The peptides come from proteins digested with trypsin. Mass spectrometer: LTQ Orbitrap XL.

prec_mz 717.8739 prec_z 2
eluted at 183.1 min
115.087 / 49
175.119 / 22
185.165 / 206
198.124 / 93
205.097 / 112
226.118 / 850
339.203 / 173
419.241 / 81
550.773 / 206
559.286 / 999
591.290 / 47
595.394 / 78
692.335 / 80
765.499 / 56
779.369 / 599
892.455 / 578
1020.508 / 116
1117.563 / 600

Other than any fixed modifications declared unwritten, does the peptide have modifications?
No reportable modification.

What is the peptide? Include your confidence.
FGIPQISTGDMLR (99%)

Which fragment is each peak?
559.286,y10++
226.118,internal-PQ
1117.563,y10+
779.369,y7+
892.455,y8+
550.773,y10-NH3++
339.203,internal-IPQ
1020.508,y9+
205.097,b2+
198.124,internal-PQ-CO
419.241,y3+
692.335,y6+
591.290,y5+
175.119,y1+